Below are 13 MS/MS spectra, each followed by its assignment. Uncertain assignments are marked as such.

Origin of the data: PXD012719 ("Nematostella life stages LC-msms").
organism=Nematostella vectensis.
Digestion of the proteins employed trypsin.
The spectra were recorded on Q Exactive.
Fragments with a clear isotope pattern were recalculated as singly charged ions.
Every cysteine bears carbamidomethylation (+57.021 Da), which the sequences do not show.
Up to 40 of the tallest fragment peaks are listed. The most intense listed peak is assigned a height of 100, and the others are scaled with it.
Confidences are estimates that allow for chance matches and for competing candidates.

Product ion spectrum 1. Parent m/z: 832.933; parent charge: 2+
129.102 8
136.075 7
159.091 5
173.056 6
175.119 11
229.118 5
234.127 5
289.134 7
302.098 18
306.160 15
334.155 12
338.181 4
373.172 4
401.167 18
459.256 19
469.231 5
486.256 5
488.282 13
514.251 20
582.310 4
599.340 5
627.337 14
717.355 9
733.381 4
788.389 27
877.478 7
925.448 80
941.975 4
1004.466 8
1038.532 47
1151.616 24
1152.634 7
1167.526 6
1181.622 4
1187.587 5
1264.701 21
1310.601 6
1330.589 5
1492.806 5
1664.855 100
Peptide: GDEVLLIHANDIAER - firm
Measured neutral mass: 1663.851 Da
Peak annotations: 173.056 b2; 175.119 y1; 229.118 internal EV; 302.098 b3; 373.172 a4; 401.167 b4; 486.256 a5; 488.282 y4; 514.251 b5; 599.340 a6; 627.337 b6; 717.355 y6; 788.389 y7; 877.478 b8; 925.448 y8; 1038.532 y9; 1151.616 y10; 1264.701 y11; 1492.806 y13; 1664.855 precursor

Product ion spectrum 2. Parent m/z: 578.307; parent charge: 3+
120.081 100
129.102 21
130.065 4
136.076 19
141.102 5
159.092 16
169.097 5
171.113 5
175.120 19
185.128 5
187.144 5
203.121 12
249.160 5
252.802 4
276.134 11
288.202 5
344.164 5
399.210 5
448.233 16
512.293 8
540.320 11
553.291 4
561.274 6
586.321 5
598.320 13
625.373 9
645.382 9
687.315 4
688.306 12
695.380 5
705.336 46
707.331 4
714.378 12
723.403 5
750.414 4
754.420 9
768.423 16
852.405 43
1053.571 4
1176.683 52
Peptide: IGVQEALGLFQECLR - firm
Measured neutral mass: 1731.899 Da
Peak annotations: 120.081 F immonium; 171.113 b2; 175.120 y1; 185.128 internal AL; 276.134 internal FQ; 288.202 y2; 344.164 y5-H2O²⁺; 448.233 y3; 598.320 b6; 687.315 y5-H2O; 688.306 y5-NH3; 705.336 y5; 750.414 b8-H2O; 768.423 b8; 852.405 y6

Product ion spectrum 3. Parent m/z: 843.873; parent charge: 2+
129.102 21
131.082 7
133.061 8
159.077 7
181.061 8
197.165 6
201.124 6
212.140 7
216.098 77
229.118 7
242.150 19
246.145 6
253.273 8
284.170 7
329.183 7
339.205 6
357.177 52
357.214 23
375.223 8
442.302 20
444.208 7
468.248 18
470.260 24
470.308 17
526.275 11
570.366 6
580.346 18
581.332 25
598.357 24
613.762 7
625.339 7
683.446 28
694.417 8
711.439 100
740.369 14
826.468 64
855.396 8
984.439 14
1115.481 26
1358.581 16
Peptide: SQLDQMEDDVNQHK - firm
Measured neutral mass: 1685.731 Da
Peak annotations: 129.102 y1-H2O; 216.098 b2; 284.170 y2; 329.183 b3; 357.177 internal QLD; 444.208 b4; 526.275 y4; 613.762 y10-NH3²⁺; 625.339 y5; 740.369 y6; 855.396 y7; 984.439 y8; 1115.481 y9; 1358.581 y11

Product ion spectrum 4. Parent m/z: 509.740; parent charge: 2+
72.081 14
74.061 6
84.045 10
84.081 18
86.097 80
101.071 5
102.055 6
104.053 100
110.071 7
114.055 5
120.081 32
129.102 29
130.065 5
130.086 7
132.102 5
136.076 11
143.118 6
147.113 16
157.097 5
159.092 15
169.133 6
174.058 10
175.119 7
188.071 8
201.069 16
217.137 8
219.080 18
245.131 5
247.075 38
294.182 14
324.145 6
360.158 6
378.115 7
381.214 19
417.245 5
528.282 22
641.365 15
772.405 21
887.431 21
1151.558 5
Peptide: MDMLFSFK - firm
Measured neutral mass: 1017.465 Da
Peak annotations: 84.081 K-NH3 immonium; 86.097 L/I immonium; 104.053 M immonium; 120.081 F immonium; 129.102 y1-H2O; 130.086 y1-NH3; 147.113 y1; 217.137 internal ML-CO; 219.080 a2; 245.131 internal ML; 247.075 b2; 294.182 y2; 360.158 internal DML; 378.115 b3; 381.214 y3; 528.282 y4; 641.365 y5; 772.405 y6; 887.431 y7

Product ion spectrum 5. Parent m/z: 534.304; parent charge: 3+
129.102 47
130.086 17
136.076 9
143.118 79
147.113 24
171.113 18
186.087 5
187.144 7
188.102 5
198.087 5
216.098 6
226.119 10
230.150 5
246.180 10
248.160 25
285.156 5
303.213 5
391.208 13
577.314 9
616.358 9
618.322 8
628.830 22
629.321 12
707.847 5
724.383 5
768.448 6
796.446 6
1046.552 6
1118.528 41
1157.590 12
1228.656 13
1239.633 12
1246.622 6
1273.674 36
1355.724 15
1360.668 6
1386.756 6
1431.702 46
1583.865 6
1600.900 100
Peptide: YARPKPMQGQVVVK - good
Measured neutral mass: 1599.890 Da
Peak annotations: 129.102 y1-H2O; 130.086 y1-NH3; 136.076 Y immonium; 147.113 y1; 246.180 y2; 285.156 internal GQV; 391.208 b3; 616.358 b5; 628.830 b11²⁺; 1157.590 b10; 1239.633 b11-NH3; 1355.724 b12; 1600.900 precursor

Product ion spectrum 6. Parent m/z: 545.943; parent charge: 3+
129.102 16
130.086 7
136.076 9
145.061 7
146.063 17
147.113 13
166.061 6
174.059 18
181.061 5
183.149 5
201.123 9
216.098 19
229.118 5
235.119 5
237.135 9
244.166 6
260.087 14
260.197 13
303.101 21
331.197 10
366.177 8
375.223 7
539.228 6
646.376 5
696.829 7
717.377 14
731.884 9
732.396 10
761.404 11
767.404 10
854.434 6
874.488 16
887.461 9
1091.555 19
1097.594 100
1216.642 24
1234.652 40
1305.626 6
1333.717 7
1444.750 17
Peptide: [Acetyl]-MEVHPILDRGDSPK - firm
Measured neutral mass: 1634.807 Da
Peak annotations: 129.102 y1-H2O; 130.086 y1-NH3; 146.063 a1; 147.113 y1; 174.059 b1; 201.123 internal EV-CO; 229.118 internal EV; 235.119 internal HP; 237.135 internal VH; 244.166 y2; 260.087 internal GDS; 303.101 b2; 331.197 y3; 366.177 b6-H2O²⁺; 539.228 b4; 696.829 b12²⁺; 731.884 y13²⁺; 887.461 y8; 1097.594 y10; 1216.642 y11-H2O; 1234.652 y11; 1305.626 b11; 1333.717 y12; 1444.750 y13-H2O

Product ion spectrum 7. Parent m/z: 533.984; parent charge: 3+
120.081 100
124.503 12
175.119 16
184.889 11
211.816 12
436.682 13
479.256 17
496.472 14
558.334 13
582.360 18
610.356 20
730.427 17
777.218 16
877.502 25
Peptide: IPGGATLIFEVELLK - tentative
Measured neutral mass: 1598.930 Da
Peak annotations: 120.081 F immonium; 479.256 b6-H2O; 582.360 a7; 610.356 b7; 730.427 y6; 877.502 y7

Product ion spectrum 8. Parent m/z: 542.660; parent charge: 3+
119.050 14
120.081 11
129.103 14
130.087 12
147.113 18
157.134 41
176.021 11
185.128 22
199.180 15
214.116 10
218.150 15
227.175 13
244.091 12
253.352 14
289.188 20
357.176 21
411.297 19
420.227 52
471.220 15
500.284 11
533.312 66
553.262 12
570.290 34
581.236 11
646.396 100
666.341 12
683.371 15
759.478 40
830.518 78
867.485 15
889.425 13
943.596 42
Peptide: VGGLNEIIAILLMAAK - firm
Measured neutral mass: 1624.958 Da
Peak annotations: 129.103 a2; 130.087 y1-NH3; 147.113 y1; 157.134 internal IA-CO; 185.128 internal IA; 199.180 internal II-CO; 214.116 b3; 218.150 y2; 227.175 internal II; 244.091 internal NE; 289.188 y3; 357.176 internal LNE; 411.297 internal IIAI; 420.227 y4; 533.312 y5; 553.262 b6-NH3; 570.290 b6; 646.396 y6; 666.341 b7-NH3; 683.371 b7; 759.478 y7; 830.518 y8; 867.485 b9; 943.596 y9

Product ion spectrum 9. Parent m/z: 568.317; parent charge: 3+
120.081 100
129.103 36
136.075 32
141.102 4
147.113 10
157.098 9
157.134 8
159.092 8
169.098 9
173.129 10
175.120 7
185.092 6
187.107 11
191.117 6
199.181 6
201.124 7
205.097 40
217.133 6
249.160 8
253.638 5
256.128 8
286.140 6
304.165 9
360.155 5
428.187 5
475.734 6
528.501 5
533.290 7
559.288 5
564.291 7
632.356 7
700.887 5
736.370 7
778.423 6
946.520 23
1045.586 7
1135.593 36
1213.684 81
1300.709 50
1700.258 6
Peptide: FGVVSPAVSNIVEKEK - firm
Measured neutral mass: 1701.929 Da
Peak annotations: 120.081 F immonium; 129.103 y1-H2O; 141.102 internal PA-CO; 147.113 y1; 157.098 internal GV; 169.098 internal PA; 185.092 internal SP; 187.107 internal VS; 205.097 b2; 256.128 internal SPA; 304.165 b3; 533.290 y4; 632.356 y5; 778.423 y15²⁺; 946.520 y8; 1045.586 y9; 1213.684 y11; 1300.709 y12

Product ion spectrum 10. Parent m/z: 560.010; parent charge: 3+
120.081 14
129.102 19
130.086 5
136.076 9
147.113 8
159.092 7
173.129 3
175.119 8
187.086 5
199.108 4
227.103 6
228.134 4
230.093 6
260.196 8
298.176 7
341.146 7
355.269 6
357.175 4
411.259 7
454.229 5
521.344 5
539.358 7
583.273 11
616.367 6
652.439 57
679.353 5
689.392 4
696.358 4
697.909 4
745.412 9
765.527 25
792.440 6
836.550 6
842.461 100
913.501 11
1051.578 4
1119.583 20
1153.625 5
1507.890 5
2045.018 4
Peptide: KLIPSLLAPENLELK - firm
Measured neutral mass: 1677.008 Da
Peak annotations: 129.102 y1-H2O; 130.086 y1-NH3; 147.113 y1; 199.108 internal PE-CO; 227.103 internal PE; 228.134 internal NL; 260.196 y2; 298.176 internal IPS; 341.146 internal PEN; 355.269 b3; 357.175 internal ENL; 411.259 internal LIPS; 454.229 internal PENL; 521.344 b5-H2O; 539.358 b5; 583.273 internal PENLE; 616.367 y5; 652.439 b6; 696.358 internal PENLEL; 745.412 y6; 765.527 b7; 836.550 b8; 842.461 y7; 913.501 y8

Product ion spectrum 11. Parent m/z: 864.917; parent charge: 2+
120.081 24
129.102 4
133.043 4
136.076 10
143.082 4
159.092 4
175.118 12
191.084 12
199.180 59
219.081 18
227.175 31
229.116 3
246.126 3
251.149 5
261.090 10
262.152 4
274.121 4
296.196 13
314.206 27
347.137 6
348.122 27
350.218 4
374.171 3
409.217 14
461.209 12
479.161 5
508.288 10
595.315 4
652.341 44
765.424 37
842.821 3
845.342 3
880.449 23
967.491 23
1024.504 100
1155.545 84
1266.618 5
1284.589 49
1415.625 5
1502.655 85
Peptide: IISMEMGSDIGSVFSR - firm
Measured neutral mass: 1727.819 Da
Peak annotations: 120.081 F immonium; 175.118 y1; 191.084 internal SM-CO; 199.180 a2; 219.081 internal SM; 227.175 b2; 229.116 internal DI; 261.090 internal ME; 262.152 y2; 296.196 b3-H2O; 314.206 b3; 348.122 internal SME; 409.217 y3; 461.209 internal ISME; 479.161 internal SMEM; 508.288 y4; 595.315 y5; 652.341 y6; 765.424 y7; 880.449 y8; 967.491 y9; 1024.504 y10; 1155.545 y11; 1284.589 y12; 1415.625 y13; 1502.655 y14

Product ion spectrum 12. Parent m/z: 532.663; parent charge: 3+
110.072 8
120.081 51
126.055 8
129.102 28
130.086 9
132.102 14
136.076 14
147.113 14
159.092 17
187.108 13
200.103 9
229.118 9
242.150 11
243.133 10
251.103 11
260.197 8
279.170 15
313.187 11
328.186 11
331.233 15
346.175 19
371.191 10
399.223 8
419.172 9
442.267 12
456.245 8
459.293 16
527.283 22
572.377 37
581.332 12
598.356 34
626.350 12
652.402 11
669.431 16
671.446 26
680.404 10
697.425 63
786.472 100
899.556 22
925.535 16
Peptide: VKIEQVIDVLQAIK - firm
Measured neutral mass: 1594.967 Da
Peak annotations: 129.102 y1-H2O; 130.086 y1-NH3; 147.113 y1; 200.103 internal QA; 229.118 internal ID; 242.150 internal LQ; 243.133 internal IE; 260.197 y2; 313.187 internal LQA; 328.186 internal VID; 331.233 y3; 371.191 internal IEQ; 442.267 y4-NH3; 456.245 internal QVID; 459.293 y4; 572.377 y5; 581.332 b5-NH3; 598.356 b5; 669.431 a6; 671.446 y6; 680.404 b6-NH3; 697.425 b6; 786.472 y7; 899.556 y8; 925.535 b8

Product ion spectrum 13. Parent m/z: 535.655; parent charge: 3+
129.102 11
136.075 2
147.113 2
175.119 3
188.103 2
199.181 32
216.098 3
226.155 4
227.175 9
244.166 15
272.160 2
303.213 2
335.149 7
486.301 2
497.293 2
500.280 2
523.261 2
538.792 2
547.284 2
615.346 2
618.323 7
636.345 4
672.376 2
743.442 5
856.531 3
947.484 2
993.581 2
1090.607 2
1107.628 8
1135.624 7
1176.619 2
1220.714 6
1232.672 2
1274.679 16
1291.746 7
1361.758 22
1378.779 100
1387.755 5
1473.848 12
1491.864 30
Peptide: ILSAINHLKENKPK - firm
Measured neutral mass: 1603.943 Da
Peak annotations: 129.102 y1-H2O; 147.113 y1; 199.181 a2; 226.155 y2-H2O; 227.175 b2; 244.166 y2; 272.160 internal LSA; 486.301 y4; 497.293 y8²⁺; 500.280 internal KENK; 615.346 y5; 743.442 y6; 856.531 y7; 993.581 y8; 1090.607 y9-NH3; 1107.628 y9; 1220.714 y10; 1291.746 y11; 1361.758 y12-NH3; 1378.779 y12; 1473.848 y13-H2O; 1491.864 y13